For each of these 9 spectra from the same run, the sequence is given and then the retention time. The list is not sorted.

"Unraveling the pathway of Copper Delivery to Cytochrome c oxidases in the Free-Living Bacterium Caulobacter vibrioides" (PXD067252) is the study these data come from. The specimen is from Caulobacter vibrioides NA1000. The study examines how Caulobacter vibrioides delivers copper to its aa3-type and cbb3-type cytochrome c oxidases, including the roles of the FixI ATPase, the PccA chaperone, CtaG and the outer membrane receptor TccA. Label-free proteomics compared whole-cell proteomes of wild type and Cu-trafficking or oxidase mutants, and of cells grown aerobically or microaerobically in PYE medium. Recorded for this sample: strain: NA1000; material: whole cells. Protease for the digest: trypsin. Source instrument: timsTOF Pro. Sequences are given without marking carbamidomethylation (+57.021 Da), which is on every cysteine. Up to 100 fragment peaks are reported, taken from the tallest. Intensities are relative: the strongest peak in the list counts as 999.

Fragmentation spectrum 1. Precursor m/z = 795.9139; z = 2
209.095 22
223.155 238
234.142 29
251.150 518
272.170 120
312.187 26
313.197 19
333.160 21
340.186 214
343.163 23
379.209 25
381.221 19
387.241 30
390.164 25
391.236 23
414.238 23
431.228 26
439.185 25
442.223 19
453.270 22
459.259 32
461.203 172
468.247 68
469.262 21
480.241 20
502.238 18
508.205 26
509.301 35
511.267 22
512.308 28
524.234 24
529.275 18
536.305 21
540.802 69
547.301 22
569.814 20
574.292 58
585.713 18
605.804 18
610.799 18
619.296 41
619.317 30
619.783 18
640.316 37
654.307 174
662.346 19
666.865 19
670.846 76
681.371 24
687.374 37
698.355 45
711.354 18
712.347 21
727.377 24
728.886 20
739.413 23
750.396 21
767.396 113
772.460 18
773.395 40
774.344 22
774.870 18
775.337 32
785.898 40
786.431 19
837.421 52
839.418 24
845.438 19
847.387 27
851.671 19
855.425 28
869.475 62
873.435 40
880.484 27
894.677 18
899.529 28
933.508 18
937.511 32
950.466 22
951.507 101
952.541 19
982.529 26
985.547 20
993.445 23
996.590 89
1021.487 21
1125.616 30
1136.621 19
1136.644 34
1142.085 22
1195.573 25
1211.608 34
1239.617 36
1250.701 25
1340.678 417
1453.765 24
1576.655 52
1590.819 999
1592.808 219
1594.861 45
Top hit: HLPYEAILGESFSK
Probability: 99%
Close rivals: none close
Fragment matches:
mz,ion
223.16,a2
234.14,y2
251.15,b2
390.16,internal PYE
461.20,internal PYEA
468.25,y4
469.26,b8^2+
511.27,b4
574.29,internal PYEAI
605.80,b11^2+
640.32,b5
654.31,y6
670.85,y12^2+
687.37,internal PYEAIL
711.35,b6
727.38,y13^2+
767.40,y7
880.48,y8
933.51,y9-18
937.51,b8
951.51,y9
1340.68,y12
1453.77,y13
1590.82,precursor
Retention time: 38.8 min

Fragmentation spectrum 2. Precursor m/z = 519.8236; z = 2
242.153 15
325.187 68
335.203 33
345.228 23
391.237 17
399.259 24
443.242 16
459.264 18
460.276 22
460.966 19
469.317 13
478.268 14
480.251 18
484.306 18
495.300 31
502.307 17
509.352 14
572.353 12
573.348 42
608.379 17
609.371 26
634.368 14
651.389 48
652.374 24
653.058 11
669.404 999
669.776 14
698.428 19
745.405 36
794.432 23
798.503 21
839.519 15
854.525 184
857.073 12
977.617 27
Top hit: ALGKPLNVAR
Probability: 99%
Close rivals: none close
Fragment matches:
mz,ion
242.15,b3
325.19,internal PLN
335.20,y6^2+
345.23,y3
399.26,y7^2+
459.26,y4
484.31,y9^2+
572.35,y5
652.37,y6-17
669.40,y6
854.53,y8
Retention time: 21.5 min

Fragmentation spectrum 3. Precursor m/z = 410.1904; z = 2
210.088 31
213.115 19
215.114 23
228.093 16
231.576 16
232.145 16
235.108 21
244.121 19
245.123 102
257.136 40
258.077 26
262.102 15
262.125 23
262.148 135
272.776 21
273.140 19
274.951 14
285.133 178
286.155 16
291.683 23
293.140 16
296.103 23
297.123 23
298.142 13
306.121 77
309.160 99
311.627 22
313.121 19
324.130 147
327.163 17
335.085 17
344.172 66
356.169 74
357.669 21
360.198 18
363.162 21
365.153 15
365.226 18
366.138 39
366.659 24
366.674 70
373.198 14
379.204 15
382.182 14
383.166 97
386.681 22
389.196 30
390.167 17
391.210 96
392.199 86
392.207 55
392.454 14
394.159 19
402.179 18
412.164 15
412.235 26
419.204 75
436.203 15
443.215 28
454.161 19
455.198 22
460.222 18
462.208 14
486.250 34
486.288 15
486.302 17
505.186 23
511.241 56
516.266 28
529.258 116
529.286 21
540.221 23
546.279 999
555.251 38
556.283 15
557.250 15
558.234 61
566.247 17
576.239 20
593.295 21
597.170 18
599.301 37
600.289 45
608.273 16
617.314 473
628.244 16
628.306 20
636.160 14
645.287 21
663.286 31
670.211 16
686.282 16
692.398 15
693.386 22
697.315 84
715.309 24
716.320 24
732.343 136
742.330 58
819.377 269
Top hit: SDAHFSR
Probability: 85%
Close rivals: anything else [15%]
Fragment matches:
mz,ion
235.11,internal FS
245.12,y2-17
262.15,y2
285.13,internal HF
309.16,y5^2+
324.13,internal DAH
356.17,internal AHF
357.67,y6-18^2+
366.67,y6^2+
391.21,y3-18
392.20,y3-17
529.26,y4-17
540.22,b5-18
546.28,y4
558.23,b5
599.30,y5-18
600.29,y5-17
617.31,y5
715.31,y6-17
732.34,y6
819.38,precursor
Retention time: 11.6 min

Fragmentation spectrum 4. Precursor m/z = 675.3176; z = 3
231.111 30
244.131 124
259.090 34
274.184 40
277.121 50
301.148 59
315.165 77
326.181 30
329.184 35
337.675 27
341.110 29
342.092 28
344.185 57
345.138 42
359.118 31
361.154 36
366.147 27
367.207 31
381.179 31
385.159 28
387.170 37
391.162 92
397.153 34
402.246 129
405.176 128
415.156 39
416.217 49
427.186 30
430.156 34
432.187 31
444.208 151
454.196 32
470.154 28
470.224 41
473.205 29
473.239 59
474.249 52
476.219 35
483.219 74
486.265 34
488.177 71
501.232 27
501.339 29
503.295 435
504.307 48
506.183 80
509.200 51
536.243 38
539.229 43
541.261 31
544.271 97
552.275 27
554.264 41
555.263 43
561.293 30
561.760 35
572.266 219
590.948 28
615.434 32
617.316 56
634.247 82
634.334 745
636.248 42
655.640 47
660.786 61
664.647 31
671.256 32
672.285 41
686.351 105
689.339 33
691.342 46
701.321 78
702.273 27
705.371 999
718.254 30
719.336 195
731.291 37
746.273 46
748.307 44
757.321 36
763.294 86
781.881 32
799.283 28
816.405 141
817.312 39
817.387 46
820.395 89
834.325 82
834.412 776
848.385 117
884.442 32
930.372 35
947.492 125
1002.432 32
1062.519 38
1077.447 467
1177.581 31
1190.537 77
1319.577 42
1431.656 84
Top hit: SGVAEGAFENDLEAMTQVR
Probability: 99%
Close rivals: none close
Fragment matches:
mz,ion
244.13,b3
274.18,y2
277.12,internal FE
315.17,b4
329.18,internal TQV
341.11,internal END-18
344.19,y6-18^2+
359.12,internal END
361.15,internal MTQ
391.16,internal FEN
402.25,y3
405.18,internal EGAF
416.22,a5
444.21,b5
474.25,y8^2+
483.22,b6-18
486.27,y4-17
501.23,b6
503.30,y4
544.27,a7
554.26,b7-18
572.27,b7
617.32,y5-17
634.33,y5
691.34,a8
701.32,b8-18
705.37,y6
719.34,b8
816.41,y7-18
817.39,y7-17
834.41,y7
848.39,b9
947.49,y8
1062.52,y9
1077.45,b11
1190.54,b12
1319.58,b13
Retention time: 41.7 min

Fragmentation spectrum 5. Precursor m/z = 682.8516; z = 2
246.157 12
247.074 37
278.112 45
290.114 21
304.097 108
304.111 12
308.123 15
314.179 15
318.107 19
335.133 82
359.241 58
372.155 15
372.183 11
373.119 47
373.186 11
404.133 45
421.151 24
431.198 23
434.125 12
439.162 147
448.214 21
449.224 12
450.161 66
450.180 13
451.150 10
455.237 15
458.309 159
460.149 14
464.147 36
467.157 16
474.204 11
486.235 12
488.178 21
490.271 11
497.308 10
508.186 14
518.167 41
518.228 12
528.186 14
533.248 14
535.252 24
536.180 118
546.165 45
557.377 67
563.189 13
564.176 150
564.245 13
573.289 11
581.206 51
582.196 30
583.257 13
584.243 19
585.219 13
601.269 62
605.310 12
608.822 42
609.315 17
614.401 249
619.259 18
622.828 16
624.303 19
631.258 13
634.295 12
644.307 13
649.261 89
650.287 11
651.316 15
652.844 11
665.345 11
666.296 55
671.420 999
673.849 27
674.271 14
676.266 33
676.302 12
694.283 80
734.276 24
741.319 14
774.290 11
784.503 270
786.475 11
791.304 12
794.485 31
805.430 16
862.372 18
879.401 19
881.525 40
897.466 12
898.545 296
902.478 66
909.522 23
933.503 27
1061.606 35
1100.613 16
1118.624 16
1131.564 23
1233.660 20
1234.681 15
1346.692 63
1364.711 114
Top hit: MDGYNLGGVVLAR
Probability: 99%
Close rivals: none close
Fragment matches:
mz,ion
246.16,y2
247.07,b2
278.11,internal YN
304.10,b3
335.13,internal GYN
359.24,y3
439.16,a4
450.16,internal DGYN
458.31,y4
467.16,b4
557.38,y5
563.19,b5-18
564.18,b5-17
581.21,b5
608.82,y12-17^2+
614.40,y6
666.30,a6
671.42,y7
673.85,precursor-18^2+
676.27,b6-18
694.28,b6
734.28,b7-17
784.50,y8
791.30,b8-17
881.53,y9-17
898.55,y9
1061.61,y10
1118.62,y11
1233.66,y12
Retention time: 38.2 min

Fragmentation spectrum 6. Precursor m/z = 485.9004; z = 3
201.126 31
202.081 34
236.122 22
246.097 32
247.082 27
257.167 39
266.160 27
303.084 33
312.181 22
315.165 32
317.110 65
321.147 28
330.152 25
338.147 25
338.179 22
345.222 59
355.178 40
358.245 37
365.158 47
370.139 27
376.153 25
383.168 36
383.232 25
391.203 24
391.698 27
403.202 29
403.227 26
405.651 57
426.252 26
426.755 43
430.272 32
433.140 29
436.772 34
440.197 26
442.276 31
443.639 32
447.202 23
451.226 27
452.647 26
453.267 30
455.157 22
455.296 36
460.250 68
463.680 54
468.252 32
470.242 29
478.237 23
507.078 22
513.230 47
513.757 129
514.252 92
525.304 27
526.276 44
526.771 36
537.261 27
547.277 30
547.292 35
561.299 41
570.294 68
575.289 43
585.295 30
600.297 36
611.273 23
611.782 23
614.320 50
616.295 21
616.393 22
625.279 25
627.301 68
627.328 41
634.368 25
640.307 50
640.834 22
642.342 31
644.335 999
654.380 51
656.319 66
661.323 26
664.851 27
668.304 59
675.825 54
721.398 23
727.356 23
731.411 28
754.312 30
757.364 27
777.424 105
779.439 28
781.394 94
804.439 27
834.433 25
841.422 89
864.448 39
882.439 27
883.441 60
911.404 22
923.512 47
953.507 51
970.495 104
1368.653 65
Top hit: SGGDLGSTHPSDAVR
Probability: 99%
Close rivals: none close
Fragment matches:
mz,ion
202.08,b3
317.11,b4
345.22,y3
383.17,internal GSTH
391.20,y7^2+
460.25,y4
513.76,y10^2+
547.28,y5
561.30,y11-18^2+
570.29,y11^2+
627.30,y6-17
644.34,y6
656.32,y13^2+
675.83,y14-18^2+
781.39,y7
864.45,y8-18
882.44,y8
1368.65,y14
Retention time: 17.8 min

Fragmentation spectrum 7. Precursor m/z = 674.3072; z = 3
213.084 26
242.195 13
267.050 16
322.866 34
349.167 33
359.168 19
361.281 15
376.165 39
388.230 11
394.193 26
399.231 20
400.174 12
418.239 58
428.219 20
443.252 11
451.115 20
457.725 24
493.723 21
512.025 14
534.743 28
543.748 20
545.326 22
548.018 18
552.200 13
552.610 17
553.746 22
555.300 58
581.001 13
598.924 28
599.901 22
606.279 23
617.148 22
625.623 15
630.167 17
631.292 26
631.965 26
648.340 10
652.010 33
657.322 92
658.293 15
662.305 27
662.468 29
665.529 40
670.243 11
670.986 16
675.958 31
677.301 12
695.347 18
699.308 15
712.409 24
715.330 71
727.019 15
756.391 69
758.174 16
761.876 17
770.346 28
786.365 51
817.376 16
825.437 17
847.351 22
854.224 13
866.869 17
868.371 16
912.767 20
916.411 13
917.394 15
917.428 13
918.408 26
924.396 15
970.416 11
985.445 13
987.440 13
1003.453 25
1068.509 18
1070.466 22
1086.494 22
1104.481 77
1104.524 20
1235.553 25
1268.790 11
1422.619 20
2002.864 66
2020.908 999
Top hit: ERLEEVCSTMACHGSVR
Probability: 99%
Close rivals: none close
Fragment matches:
mz,ion
349.17,y6-18^2+
399.23,b3
418.24,y4
493.72,b8-17^2+
543.75,b9-18^2+
555.30,y5
631.29,y16^3+
657.32,b5
715.33,y6
756.39,b6
786.37,y7
868.37,y15^2+
916.41,b7
917.39,y8
985.45,b8-18
1003.45,b8
1086.49,b9-18
1104.48,b9
1235.55,b10
Retention time: 24.0 min

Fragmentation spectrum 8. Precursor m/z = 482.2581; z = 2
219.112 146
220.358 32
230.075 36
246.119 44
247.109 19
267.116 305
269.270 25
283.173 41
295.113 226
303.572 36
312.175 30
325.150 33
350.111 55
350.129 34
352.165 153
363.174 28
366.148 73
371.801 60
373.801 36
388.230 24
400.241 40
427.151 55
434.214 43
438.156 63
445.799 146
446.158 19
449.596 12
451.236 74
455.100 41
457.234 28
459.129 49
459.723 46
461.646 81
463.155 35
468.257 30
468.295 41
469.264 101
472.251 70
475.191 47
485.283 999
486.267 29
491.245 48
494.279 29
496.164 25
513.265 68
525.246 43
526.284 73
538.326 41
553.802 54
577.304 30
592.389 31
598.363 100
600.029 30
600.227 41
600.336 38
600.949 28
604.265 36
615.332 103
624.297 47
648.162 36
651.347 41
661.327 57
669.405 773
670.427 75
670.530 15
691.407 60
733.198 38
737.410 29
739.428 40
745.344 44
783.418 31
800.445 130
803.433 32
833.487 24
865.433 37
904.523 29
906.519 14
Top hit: YMALPGGVR
Probability: 99%
Close rivals: none close
Fragment matches:
mz,ion
267.12,a2
295.11,b2
366.15,b3
388.23,y4
468.26,y5-17
485.28,y5
598.36,y6
669.41,y7
783.42,y8-17
800.45,y8
Retention time: 30.9 min

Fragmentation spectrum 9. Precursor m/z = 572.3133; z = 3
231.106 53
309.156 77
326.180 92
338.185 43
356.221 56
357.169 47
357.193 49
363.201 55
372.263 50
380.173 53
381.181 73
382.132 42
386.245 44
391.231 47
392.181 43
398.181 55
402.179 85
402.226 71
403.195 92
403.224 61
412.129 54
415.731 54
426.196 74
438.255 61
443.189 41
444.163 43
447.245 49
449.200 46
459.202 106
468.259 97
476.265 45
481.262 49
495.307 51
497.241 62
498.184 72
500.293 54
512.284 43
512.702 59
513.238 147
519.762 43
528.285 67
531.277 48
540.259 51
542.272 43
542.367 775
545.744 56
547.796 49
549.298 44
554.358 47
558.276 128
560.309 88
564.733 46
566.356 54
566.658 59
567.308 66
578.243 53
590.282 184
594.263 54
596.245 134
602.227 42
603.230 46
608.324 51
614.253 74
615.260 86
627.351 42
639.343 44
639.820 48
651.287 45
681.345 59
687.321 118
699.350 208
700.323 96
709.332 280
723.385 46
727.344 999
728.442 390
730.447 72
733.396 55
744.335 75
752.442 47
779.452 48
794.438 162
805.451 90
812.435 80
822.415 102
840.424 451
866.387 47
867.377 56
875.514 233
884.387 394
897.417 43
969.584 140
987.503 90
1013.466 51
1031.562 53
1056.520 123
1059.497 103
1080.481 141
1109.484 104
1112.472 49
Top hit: HPYESLIFWGLKPK
Probability: 99%
Close rivals: none close
Fragment matches:
mz,ion
357.19,internal WGL
372.26,y3
380.17,b3-18
398.18,b3
438.26,y7^2+
542.37,y5
590.28,internal PYESL
596.25,b5-18
614.25,b5
699.35,a6
709.33,b6-18
727.34,b6
728.44,y6
812.44,a7
822.42,b7-18
840.42,b7
875.51,y7
987.50,b8
Retention time: 39.9 min